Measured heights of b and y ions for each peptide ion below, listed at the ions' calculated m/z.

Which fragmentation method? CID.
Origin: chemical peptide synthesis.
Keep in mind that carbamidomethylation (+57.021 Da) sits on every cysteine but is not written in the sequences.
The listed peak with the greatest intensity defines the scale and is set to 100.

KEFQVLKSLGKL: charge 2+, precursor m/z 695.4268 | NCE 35
<258.14, 2> = b2
<260.20, 2> = y2
<317.22, 3> = y3
<373.22, 4> = b6^2+
<405.21, 2> = b3
<430.30, 1> = y4
<493.32, 2> = y9^2+
<517.33, 7> = y5
<533.27, 2> = b4
<565.83, 4> = b10^2+
<566.86, 4> = y10^2+
<629.88, 100> = b11^2+
<631.38, 13> = y11^2+
<632.34, 6> = b5
<645.43, 9> = y6
<745.42, 7> = b6
<758.51, 10> = y7
<857.58, 7> = y8
<873.52, 7> = b7
<960.55, 1> = b8
<985.64, 3> = y9
<1073.64, 6> = b9
<1130.66, 7> = b10
<1132.71, 9> = y10
<1261.75, 3> = y11

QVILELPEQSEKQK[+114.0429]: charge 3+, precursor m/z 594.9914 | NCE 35
<228.13, 8> = b2
<259.16, 2> = y3^2+
<261.16, 16> = y1
<323.68, 19> = y4^2+
<341.22, 4> = b3
<367.20, 6> = y5^2+
<389.21, 7> = y2
<431.22, 12> = y6^2+
<454.30, 2> = b4
<517.31, 20> = y3
<544.27, 97> = y8^2+
<583.34, 86> = b5
<600.81, 30> = y9^2+
<646.35, 14> = y4
<665.34, 88> = y10^2+
<696.43, 9> = b6
<697.88, 3> = b12^2+
<721.88, 100> = y11^2+
<733.38, 30> = y5
<761.91, 8> = b13^2+
<778.42, 53> = y12^2+
<827.95, 4> = y13^2+
<861.44, 7> = y6
<922.52, 3> = b8
<990.49, 4> = y7
<1087.54, 3> = y8

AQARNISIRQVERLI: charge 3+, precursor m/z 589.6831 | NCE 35
<200.10, 12> = b2
<401.29, 50> = y3
<427.24, 25> = b4
<457.28, 12> = y7^2+
<505.80, 62> = b9^2+
<530.33, 62> = y4
<541.28, 38> = b5
<557.34, 62> = y9^2+
<569.83, 62> = b10^2+
<613.88, 12> = y10^2+
<619.36, 38> = b11^2+
<629.40, 38> = y5
<654.37, 38> = b6
<670.90, 75> = y11^2+
<683.88, 100> = b12^2+
<741.40, 75> = b7
<757.46, 62> = y6
<854.48, 38> = b8

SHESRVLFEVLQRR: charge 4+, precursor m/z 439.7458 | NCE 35
<175.12, 1> = y1
<225.10, 10> = b2
<299.14, 1> = b5^2+
<336.22, 14> = y5^2+
<348.67, 1> = b6^2+
<354.14, 4> = b3
<400.74, 2> = y6^2+
<405.22, 1> = b7^2+
<459.28, 1> = y3
<468.28, 43> = y11^3+
<474.27, 7> = y7^2+
<478.75, 2> = b8^2+
<511.29, 100> = y12^3+
<527.95, 3> = b13^3+
<530.82, 4> = y8^2+
<543.27, 8> = b9^2+
<556.98, 8> = y13^3+
<580.35, 3> = y9^2+
<592.81, 1> = b10^2+